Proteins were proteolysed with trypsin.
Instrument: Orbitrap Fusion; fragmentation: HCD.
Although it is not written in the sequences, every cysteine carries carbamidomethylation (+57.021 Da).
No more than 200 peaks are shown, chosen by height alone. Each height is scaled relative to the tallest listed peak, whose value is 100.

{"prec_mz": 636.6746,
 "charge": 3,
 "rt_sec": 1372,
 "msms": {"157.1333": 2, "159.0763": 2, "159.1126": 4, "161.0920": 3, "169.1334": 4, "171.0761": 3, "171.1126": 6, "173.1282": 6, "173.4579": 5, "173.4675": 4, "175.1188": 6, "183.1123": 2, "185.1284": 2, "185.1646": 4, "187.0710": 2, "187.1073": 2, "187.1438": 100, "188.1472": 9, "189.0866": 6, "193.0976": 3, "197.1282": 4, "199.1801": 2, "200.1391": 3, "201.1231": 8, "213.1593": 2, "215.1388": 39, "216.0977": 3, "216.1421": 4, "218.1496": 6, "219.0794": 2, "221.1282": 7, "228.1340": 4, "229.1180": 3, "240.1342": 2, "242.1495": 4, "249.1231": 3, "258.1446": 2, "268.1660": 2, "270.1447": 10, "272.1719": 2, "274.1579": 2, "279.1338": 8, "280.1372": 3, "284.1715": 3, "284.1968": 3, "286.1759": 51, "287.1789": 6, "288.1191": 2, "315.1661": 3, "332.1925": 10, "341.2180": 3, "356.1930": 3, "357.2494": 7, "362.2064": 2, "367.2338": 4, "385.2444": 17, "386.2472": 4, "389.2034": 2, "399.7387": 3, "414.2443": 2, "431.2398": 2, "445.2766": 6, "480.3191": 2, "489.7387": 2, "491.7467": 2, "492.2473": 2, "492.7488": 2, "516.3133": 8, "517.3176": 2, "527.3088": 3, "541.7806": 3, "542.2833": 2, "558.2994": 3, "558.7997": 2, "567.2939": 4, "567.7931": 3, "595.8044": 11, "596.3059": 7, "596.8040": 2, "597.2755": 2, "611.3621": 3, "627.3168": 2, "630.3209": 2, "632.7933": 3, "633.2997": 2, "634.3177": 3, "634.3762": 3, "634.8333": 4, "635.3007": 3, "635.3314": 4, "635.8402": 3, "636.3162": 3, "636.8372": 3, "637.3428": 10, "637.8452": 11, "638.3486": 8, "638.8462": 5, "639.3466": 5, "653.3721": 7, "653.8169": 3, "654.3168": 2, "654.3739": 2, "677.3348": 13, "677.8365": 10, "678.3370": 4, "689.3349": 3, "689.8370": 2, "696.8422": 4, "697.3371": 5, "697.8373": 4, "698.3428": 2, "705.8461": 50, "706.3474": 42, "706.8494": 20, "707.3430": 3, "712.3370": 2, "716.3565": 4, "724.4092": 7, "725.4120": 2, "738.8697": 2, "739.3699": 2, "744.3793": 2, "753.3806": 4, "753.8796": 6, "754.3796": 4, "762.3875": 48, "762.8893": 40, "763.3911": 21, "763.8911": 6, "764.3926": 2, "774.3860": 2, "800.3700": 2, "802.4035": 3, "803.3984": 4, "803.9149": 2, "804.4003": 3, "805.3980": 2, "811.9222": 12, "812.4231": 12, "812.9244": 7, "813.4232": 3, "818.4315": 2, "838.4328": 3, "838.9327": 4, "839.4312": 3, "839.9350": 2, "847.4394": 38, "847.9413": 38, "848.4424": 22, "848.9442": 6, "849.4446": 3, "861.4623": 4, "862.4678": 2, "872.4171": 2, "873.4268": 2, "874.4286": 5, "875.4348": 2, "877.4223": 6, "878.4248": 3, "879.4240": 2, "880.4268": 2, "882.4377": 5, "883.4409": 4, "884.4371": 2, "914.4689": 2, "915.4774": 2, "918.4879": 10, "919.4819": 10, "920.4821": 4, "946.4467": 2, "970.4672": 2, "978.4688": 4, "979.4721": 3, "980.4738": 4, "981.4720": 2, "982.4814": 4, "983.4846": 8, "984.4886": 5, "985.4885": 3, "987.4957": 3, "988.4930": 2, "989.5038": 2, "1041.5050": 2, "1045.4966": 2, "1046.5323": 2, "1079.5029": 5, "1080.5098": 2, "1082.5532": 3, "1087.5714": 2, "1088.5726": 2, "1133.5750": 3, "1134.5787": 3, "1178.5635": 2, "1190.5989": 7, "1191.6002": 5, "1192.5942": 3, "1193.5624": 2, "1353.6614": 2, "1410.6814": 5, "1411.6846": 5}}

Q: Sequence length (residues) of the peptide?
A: A total of 19 residues.

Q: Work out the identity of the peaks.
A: [(157.1333, "int(IA-CO)"), (171.1126, "int(AV)"), (185.1284, "int(IA)"), (185.1646, "int(VI-CO)"), (187.1438, "a2"), (188.1472, "a2 13C"), (197.1282, "b2-H2O"), (200.1391, "y2-H2O"), (201.1231, "y2-NH3"), (213.1593, "int(VI)"), (215.1388, "b2"), (216.0977, "int(SQ)"), (216.1421, "b2 13C"), (218.1496, "y2"), (228.1340, "int(LN)"), (268.1660, "b3-H2O"), (284.1968, "int(IAV)"), (286.1759, "b3"), (287.1789, "b3 13C"), (315.1661, "y3-NH3"), (332.1925, "y3"), (341.2180, "int(AVIG)"), (357.2494, "a4"), (367.2338, "b4-H2O"), (385.2444, "b4"), (386.2472, "b4 13C"), (431.2398, "y8 2+"), (445.2766, "y4"), (480.3191, "b5-H2O"), (516.3133, "y5"), (517.3176, "y5 13C"), (567.2939, "y11 2+"), (567.7931, "y11 2+ 13C"), (595.8044, "y12 2+"), (596.3059, "y12 2+ 13C"), (596.8040, "y12 2+ 13C2"), (653.3721, "y6"), (654.3739, "y6 13C"), (677.3348, "y13 2+"), (677.8365, "y13 2+ 13C"), (678.3370, "y13 2+ 13C2"), (697.3371, "y14-NH3 2+"), (697.8373, "y14-NH3 2+ 13C"), (698.3428, "y14-NH3 2+ 13C2"), (705.8461, "y14 2+"), (706.3474, "y14 2+ 13C"), (706.8494, "y14 2+ 13C2"), (724.4092, "y7"), (725.4120, "y7 13C"), (753.3806, "y15-H2O 2+"), (753.8796, "y15-NH3 2+"), (754.3796, "y15-NH3 2+ 13C"), (762.3875, "y15 2+"), (762.8893, "y15 2+ 13C"), (763.3911, "y15 2+ 13C2"), (763.8911, "y15 2+ 13C3"), (811.9222, "y16 2+"), (812.4231, "y16 2+ 13C"), (812.9244, "y16 2+ 13C2"), (813.4232, "y16 2+ 13C3"), (838.4328, "y17-H2O 2+"), (838.9327, "y17-NH3 2+"), (839.4312, "y17-NH3 2+ 13C"), (839.9350, "y17-NH3 2+ 13C2"), (847.4394, "y17 2+"), (847.9413, "y17 2+ 13C"), (848.4424, "y17 2+ 13C2"), (848.9442, "y17 2+ 13C3"), (861.4623, "y8"), (862.4678, "y8 13C"), (918.4879, "y9"), (1133.5750, "y11"), (1134.5787, "y11 13C"), (1190.5989, "y12"), (1191.6002, "y12 13C"), (1192.5942, "y12 13C2"), (1353.6614, "y13"), (1410.6814, "y14"), (1411.6846, "y14 13C")]

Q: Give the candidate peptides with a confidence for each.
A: TIAVIGYGSQGHAHALNAK (99%)

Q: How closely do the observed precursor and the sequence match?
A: The calculated value is m/z 636.6744, and the resulting error is +0.3 ppm.

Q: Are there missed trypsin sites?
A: The peptide contains none.

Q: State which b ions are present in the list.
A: b2, b3 and b4.